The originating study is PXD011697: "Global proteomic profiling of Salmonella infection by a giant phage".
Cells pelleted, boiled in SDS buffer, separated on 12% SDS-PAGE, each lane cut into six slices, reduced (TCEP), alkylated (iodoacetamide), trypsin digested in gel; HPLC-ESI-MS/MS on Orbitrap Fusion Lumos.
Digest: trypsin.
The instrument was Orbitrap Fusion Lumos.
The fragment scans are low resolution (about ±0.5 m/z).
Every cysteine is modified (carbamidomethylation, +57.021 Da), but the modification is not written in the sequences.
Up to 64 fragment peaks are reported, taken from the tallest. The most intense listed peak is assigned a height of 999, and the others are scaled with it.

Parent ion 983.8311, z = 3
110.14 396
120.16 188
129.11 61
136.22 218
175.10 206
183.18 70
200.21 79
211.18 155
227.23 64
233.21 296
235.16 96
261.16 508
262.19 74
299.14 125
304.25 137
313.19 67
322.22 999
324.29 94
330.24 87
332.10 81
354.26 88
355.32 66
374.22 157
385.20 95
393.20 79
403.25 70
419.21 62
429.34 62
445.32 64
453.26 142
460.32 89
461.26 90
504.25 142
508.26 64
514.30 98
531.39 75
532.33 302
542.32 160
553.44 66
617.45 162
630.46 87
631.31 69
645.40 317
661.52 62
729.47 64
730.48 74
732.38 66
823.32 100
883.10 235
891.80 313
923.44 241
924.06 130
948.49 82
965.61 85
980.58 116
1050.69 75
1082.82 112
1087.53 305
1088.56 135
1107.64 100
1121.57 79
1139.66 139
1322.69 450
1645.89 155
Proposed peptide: FLLANLNGFNPATDM[+15.9949]VKPEEMVVLDR [90%]
Elemental formula: C131H209N33O40S2; Calculated monoisotopic mass: 2948.4776 Da; Matched intensity: 28%; Cleavages seen: 9 of 25; Order taken from the database: F1-L2, N5-L6, G8-K17, P18-E20, M21-V23, L24-D25
Assignments: Imm-F 120.16, y1 175.10, a2 233.21, b2 261.16, b3 374.22, y3-H2O 385.20, y3 403.25, b4 445.32, a5 531.39, b5-NH3 542.32, y6 732.38, y17^2+ or b18^2+ 980.58, y19^2+ 1082.82, y9 1087.53, y9 M+1 1088.56, y20^2+ 1139.66